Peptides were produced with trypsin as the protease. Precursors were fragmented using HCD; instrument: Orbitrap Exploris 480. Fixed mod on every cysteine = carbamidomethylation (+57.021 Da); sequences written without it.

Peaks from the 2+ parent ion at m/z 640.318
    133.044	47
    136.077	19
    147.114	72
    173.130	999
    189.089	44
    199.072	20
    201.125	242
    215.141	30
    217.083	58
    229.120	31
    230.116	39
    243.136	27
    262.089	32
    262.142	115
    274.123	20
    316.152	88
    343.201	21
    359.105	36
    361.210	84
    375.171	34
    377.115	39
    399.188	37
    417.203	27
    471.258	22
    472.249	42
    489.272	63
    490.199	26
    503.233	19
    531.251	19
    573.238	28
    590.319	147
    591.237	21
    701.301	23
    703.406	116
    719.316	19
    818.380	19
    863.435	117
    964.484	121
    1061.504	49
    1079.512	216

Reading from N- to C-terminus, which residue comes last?
K (lysine).

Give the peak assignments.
{"133.044": "imm. C(cam)", "147.114": "y1", "173.130": "a2", "189.089": "internal-DT-CO", "199.072": "internal-DT-H2O", "201.125": "b2", "215.141": "internal-LT", "217.083": "internal-DT", "229.120": "internal-LD", "230.116": "internal-TQ", "262.089": "internal-TC", "262.142": "y2", "274.123": "internal-CL", "316.152": "b3", "343.201": "y3-H2O", "359.105": "internal-DTC-H2O", "361.210": "y3", "375.171": "internal-TCL", "377.115": "internal-DTC", "399.188": "b4-H2O", "417.203": "b4", "471.258": "y4-H2O", "489.272": "y4", "490.199": "internal-LDTC", "503.233": "internal-CLTQ", "531.251": "y9-H2O++", "590.319": "y5", "703.406": "y6", "863.435": "y7", "964.484": "y8", "1061.504": "y9-H2O", "1079.512": "y9"}

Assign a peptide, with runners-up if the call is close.
SLDTCLTQVDK (prob. 0.99)